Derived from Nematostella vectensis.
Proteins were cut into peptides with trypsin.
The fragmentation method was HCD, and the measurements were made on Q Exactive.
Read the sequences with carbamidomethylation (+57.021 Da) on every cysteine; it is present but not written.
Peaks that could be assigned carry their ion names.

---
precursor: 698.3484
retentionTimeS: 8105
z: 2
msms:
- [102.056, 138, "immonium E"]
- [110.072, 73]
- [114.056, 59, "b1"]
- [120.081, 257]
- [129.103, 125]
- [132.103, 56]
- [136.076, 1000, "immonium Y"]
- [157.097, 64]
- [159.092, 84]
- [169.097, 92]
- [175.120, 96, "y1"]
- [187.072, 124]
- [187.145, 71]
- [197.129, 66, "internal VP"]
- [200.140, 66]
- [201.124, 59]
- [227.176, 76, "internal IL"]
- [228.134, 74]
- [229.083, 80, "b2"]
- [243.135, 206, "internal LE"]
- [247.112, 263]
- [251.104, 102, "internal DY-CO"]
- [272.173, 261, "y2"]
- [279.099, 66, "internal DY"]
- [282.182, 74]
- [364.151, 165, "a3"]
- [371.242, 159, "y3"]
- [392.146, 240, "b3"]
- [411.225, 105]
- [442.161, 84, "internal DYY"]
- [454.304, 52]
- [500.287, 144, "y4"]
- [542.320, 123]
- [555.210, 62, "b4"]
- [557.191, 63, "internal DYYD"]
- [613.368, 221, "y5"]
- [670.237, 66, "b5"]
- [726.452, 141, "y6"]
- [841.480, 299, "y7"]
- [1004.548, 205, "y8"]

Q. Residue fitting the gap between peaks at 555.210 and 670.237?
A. For a gap of 115.027, the match is aspartate (D), with residue mass 115.027.

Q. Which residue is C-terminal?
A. R, that is, arginine.

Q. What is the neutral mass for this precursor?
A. Take the m/z, subtract 1.00728, multiply what remains by 2, and you get 1394.682 Da.

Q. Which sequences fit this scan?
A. [Acetyl]-ADYYDILEVPR 99%

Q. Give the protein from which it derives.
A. J domain-containing protein (NEMVEDRAFT_v1g190857, A7SKN4), residues 2 to 12.

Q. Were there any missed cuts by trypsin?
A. No site was missed.

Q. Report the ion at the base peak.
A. m/z 136.076 corresponds to immonium Y, i.e. the immonium ion of tyrosine.